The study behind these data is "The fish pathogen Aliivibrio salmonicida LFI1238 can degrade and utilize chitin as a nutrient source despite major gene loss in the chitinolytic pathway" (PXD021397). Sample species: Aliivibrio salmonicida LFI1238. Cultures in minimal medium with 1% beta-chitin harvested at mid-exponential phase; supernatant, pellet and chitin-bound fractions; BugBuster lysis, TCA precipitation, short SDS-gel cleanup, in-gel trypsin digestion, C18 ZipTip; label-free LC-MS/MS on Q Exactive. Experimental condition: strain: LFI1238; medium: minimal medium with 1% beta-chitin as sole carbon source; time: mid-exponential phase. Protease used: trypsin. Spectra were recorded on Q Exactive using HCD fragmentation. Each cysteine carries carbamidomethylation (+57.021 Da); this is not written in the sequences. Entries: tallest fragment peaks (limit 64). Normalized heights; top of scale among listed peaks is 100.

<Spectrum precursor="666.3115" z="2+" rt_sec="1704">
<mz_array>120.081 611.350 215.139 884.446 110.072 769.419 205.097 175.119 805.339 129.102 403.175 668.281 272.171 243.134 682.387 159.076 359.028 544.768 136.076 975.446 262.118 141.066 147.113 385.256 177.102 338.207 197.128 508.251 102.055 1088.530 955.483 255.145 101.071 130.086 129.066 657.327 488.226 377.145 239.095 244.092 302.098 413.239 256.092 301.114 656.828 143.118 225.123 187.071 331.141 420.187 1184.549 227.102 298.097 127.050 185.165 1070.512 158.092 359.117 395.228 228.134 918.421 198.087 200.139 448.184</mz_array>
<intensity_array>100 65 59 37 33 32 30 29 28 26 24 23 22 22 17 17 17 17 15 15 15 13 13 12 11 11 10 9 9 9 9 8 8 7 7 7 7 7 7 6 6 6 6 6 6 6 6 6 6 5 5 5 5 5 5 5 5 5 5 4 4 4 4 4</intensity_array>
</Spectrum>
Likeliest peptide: FGGN(+0.98)ADSAPELPR (0.90)
Monoisotopic mass: 1330.6153 Da
Precursor mass error: -5.2 ppm
Share of listed intensity explained: 62%
Backbone bonds with an ion: 11 of 12
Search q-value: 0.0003
Protein match: Trigger factor (tig, B6EHK2)
Location: 321-333
Species: Aliivibrio salmonicida
Stretches of unproven order: P9-E10
Peak labels: 102.055 [imm E] | 120.081 [imm F] | 141.066 [SA-H2O internal] | 158.092 [y1-NH3] | 159.076 [SA internal] | 175.119 [y1] | 177.102 [a2] | 187.071 [N(+0.98)A internal] | 205.097 [b2] | 215.139 [EL-CO internal] | 225.123 [EL-H2O internal] | 227.102 [PE internal] | 243.134 [EL internal] | 244.092 [GN(+0.98)A internal] | 255.145 [y2-NH3] | 262.118 [b3] | 272.171 [y2] | 301.114 [GGN(+0.98)A internal] | 302.098 [N(+0.98)AD internal] | 359.117 [GN(+0.98)AD internal] | 377.145 [b4] | 385.256 [y3] | 420.187 [a5] | 448.184 [b5] | 611.350 [y5] | 682.387 [y6] | 769.419 [y7] | 884.446 [y8] | 955.483 [y9] | 1070.512 [y10] | 1184.549 [y12]